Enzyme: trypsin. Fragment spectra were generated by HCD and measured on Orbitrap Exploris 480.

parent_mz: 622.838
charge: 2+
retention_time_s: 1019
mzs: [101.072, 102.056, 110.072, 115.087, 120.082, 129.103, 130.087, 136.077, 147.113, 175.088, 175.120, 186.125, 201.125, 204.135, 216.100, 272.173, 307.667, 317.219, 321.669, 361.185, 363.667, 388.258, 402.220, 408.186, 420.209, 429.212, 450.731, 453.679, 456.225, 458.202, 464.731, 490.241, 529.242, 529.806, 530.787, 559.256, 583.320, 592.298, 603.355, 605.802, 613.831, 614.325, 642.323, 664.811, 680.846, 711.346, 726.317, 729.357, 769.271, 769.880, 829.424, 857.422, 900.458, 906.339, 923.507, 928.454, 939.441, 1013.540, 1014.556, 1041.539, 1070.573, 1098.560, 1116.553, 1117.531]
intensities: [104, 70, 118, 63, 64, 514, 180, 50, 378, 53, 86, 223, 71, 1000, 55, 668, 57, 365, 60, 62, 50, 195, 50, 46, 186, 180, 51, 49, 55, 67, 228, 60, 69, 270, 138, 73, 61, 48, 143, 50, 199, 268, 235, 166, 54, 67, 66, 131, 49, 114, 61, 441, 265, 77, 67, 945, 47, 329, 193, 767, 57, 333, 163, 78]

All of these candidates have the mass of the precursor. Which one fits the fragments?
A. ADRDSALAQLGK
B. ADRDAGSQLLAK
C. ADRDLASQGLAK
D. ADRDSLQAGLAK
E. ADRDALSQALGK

The answer is E, ADRDALSQALGK.

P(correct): 0.99
Peak annotations:
204.14  y2
928.45  b9
1041.54  b10
129.10  y1-H2O
857.42  b8
147.11  y1
317.22  y3
1098.56  b11
1013.54  a10
529.81  y10^2
614.33  precursor-NH3^2
900.46  a9
642.32  b6
464.73  b9^2
186.13  y2-H2O
613.83  precursor-H2O^2
388.26  y4
420.21  b8-H2O^2
429.21  b8^2
130.09  y1-NH3
603.36  y6
729.36  b7
101.07  Imm-Q
201.13  int(LS)
529.24  b5
458.20  b4
711.35  b7-H2O
829.42  a8
321.67  b6^2
216.10  int(SQ)